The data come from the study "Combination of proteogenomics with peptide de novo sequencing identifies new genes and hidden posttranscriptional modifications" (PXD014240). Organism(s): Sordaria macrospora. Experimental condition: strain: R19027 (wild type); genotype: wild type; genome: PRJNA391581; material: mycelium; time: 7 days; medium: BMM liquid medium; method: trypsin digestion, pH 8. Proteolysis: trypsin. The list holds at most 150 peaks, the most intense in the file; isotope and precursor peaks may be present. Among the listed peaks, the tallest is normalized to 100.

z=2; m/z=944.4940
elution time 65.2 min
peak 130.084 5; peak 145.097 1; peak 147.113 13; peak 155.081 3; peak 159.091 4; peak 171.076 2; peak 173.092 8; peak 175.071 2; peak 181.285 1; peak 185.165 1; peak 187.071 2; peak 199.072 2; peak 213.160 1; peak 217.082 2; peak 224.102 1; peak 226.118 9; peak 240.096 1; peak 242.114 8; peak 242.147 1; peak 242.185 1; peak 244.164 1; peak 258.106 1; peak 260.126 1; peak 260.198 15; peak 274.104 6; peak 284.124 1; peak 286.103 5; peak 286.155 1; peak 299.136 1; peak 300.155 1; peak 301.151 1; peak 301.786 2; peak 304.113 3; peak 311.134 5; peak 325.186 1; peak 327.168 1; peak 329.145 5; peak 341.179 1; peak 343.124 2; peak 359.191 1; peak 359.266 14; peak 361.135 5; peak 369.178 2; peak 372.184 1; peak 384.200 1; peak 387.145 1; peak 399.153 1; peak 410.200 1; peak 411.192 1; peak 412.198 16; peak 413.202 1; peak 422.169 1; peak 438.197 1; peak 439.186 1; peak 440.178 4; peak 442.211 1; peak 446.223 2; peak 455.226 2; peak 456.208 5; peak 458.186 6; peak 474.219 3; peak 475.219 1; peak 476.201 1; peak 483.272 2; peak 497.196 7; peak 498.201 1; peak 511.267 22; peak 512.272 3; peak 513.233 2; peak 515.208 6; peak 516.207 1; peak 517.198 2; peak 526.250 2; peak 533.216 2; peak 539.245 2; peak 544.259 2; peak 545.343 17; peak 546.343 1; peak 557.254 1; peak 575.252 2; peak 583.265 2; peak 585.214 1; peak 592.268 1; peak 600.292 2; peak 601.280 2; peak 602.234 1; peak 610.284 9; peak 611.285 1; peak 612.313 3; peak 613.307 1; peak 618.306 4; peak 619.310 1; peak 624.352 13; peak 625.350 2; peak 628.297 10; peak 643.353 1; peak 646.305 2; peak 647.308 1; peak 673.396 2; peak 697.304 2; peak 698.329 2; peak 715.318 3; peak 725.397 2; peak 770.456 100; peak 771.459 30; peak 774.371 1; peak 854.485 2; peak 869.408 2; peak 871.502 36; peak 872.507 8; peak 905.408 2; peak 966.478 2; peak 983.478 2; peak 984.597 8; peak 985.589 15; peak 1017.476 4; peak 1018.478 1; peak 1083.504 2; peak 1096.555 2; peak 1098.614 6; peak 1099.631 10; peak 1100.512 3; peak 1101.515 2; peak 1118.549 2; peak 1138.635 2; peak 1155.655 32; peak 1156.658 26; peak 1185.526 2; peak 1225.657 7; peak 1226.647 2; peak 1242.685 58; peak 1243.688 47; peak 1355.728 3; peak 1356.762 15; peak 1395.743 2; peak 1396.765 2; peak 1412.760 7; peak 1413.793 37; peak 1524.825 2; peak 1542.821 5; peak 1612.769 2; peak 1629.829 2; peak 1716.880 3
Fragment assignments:
m/z 147.113: y1
m/z 260.198: y2
m/z 359.266: y3
m/z 545.343: y4
m/z 673.396: y5
m/z 770.456: y6
m/z 871.502: y7
m/z 984.597: y8
m/z 1098.614: y9
m/z 1155.655: y10
m/z 1242.685: y11
m/z 173.092: b2
m/z 260.126: b3
m/z 476.201: b5
m/z 533.216: b6
m/z 646.305: b7
m/z 1017.476: b11
m/z 1118.549: b12
m/z 130.084: y1-NH3
m/z 242.185: y2-H2O
m/z 854.485: y7-NH3
m/z 1138.635: y10-NH3
m/z 1225.657: y11-NH3
m/z 1395.743: y13-NH3
m/z 1524.825: y14-NH3
m/z 155.081: b2-H2O
m/z 242.114: b3-H2O
m/z 329.145: b4-H2O
m/z 458.186: b5-H2O
m/z 515.208: b6-H2O
m/z 628.297: b7-H2O
m/z 715.318: b8-H2O
m/z 1100.512: b12-H2O
m/z 145.097: a2
m/z 618.306: a7
m/z 175.071: internal SS
m/z 185.165: internal VI-CO
m/z 187.071: internal EG
m/z 199.072: internal SE-H2O
m/z 213.160: internal VI
m/z 217.082: internal SE
m/z 226.118: internal PQ
m/z 274.104: internal SEG
m/z 286.103: internal SSE-H2O
m/z 286.155: internal WV
m/z 300.155: internal EGL
m/z 304.113: internal SSE
m/z 327.168: internal TPQ
m/z 361.135: internal SSEG
m/z 412.198: internal PQW
m/z 511.267: internal PQWV
m/z 624.352: internal PQWVI
m/z 159.091: imm. W
m/z 413.202: internal PQW+i
m/z 512.272: internal PQWV+i
m/z 516.207: b6-H2O+i
m/z 546.343: y4+i
m/z 619.310: a7+i
m/z 625.350: internal PQWVI+i
m/z 647.308: b7+i
m/z 771.459: y6+i
m/z 872.507: y7+i
m/z 1018.478: b11+i
m/z 1101.515: b12-H2O+i
m/z 1156.658: y10+i
m/z 1243.688: y11+i
Putative IDs:
1) ATSSEGLSGNLTPQWVIK, probability 99%
Modifications: none
Calculated monoisotopic mass: 1886.9738 Da
Error: -0.2 ppm
Cleavages seen: 15 of 17
Organism: Sordaria macrospora
Order not fixed by the main ion series: A1-T2, S4-E5